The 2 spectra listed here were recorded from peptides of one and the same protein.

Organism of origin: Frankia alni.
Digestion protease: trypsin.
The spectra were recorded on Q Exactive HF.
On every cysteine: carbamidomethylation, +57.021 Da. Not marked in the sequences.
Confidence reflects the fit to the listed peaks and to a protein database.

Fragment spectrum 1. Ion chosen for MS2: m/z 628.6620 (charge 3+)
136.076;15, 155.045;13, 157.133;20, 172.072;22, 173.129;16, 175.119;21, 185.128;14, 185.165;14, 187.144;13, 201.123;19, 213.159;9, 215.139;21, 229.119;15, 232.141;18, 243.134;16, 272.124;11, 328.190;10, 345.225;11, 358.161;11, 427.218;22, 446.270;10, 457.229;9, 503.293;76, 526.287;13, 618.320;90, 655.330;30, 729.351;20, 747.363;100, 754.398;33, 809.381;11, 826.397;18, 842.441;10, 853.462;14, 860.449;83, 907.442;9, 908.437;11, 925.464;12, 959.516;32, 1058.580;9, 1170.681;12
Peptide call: GNPTVEVEVVLEDGTLGR
Probability: 99%
Peak identities: b2-NH3 155.05, b2 172.07, internal TV-CO 173.13, y1 175.12, internal VL-CO 185.17, internal TL-CO 187.14, internal TV 201.12, internal VL 213.16, internal TL 215.14, internal VE 229.12, y2 232.14, internal LE 243.13, y3 345.23, internal EVE 358.16, internal PTVE 427.22, y4 446.27, internal VEVE 457.23, y5 503.29, internal PTVEV 526.29, y6 618.32, internal PTVEVE 655.33, y7-H2O 729.35, y7 747.36, b8 826.40, y8-H2O 842.44, y8 860.45, b9-NH3 908.44, b9 925.46, y9 959.52, y10 1058.58

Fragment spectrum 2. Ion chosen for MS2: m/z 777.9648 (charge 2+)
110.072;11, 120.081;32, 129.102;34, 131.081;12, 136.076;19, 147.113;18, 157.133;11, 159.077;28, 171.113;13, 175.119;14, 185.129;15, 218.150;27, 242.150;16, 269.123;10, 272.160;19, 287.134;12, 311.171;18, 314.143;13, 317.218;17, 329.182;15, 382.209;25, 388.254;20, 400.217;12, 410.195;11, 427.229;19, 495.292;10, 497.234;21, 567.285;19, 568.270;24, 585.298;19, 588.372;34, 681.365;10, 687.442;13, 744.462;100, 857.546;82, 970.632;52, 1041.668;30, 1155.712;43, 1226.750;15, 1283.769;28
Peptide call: SALGANALLGVSLAVAK
Probability: 99%
Peak identities: y1-H2O 129.10, a2 131.08, y1 147.11, internal AL-CO 157.13, b2 159.08, internal LG 171.11, internal AL 185.13, y2 218.15, internal ALG 242.15, b3 272.16, b4-H2O 311.17, internal GANA 314.14, y3 317.22, b4 329.18, b5-H2O 382.21, y4 388.25, b5 400.22, b6-NH3 497.23, b7-H2O 567.29, b7-NH3 568.27, b7 585.30, y6 588.37, y7 687.44, y8 744.46, y9 857.55, y10 970.63, y11 1041.67, y12 1155.71, y13 1226.75, y14 1283.77

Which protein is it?
Enolase (eno, Q0RCG8).

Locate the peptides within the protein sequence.
GNPTVEVEVVLEDGTLGR (17-34), SALGANALLGVSLAVAK (103-119).

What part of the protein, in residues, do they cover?
35 of 427 residues covered (8%).